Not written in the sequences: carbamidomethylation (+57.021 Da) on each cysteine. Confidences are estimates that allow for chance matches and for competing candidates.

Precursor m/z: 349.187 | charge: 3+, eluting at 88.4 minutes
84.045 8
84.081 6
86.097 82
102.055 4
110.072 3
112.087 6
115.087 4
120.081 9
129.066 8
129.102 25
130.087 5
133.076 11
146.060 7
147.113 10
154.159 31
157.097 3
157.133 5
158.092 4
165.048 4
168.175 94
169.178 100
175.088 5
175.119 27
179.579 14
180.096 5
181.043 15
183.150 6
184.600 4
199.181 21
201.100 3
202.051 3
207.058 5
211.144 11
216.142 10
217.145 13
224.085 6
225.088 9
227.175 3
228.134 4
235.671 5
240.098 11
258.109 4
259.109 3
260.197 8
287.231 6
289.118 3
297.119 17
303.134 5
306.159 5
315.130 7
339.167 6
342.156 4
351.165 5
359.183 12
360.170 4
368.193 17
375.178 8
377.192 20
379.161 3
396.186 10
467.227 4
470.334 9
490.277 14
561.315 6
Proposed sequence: EQGVAALW[Oxidation]R, 0.90
Modifications: oxidation on W8
Chemical formula: C46H72N14O14
Backbone bonds with an ion: 6 of 8
Measured neutral mass: 1044.539 Da
Order taken from the database: E1-Q2, V4-A5
Peaks accounted for: {"175.12": "y1", "377.19": "y2", "490.28": "y3", "561.32": "y4", "258.11": "b2", "315.13": "b3", "158.09": "y1-17", "359.18": "y2-18", "360.17": "y2-17", "240.10": "b2-18", "297.12": "b3-18", "396.19": "b4-18", "467.23": "b5-18", "102.06": "a1", "228.13": "int GVA", "84.05": "immonium E-18", "86.10": "immonium L/I", "112.09": "immonium R-17"}

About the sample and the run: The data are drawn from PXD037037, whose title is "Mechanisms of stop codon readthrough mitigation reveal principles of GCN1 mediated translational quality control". Species listed for the study: Caenorhabditis elegans and Homo sapiens. Cleavage enzyme: trypsin. Instrument used: Q Exactive HF. Fragmentation used: HCD.